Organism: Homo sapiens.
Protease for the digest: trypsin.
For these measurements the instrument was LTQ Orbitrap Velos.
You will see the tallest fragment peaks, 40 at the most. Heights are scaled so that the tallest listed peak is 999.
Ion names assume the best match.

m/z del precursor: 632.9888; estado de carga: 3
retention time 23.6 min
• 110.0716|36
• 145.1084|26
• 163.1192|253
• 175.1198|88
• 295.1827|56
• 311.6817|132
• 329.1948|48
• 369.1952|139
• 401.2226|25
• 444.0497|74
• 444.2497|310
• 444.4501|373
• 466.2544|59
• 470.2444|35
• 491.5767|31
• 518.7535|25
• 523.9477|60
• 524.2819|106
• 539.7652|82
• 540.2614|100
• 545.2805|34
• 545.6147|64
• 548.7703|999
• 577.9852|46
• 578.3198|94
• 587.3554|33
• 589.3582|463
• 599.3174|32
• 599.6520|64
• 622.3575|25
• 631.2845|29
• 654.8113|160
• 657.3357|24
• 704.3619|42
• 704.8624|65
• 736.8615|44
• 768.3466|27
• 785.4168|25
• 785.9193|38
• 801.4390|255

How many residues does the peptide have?
It contains 14 residues.

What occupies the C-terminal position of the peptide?
Residue: arginine (R).

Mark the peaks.
imm. H = 110.0716, whole tag = 145.1084, y1 = 175.1198, b3++ = 295.1827, y5++ = 311.6817, y3 = 329.1948, y6++ = 369.1952, b5++ = 401.2226, y4 = 466.2544, y9-H2O++ = 539.7652, y9-NH3++ = 540.2614, y9++ = 548.7703, b3 = 589.3582, y5 = 622.3575, int(PFDDR) = 631.2845, y11++ = 654.8113, int(PFDDRH) = 768.3466, b5 = 801.4390

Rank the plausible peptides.
[iTRAQ4plex]-K[iTRAQ4plex]GDPDPFDDRHPGR [very strong, 99%]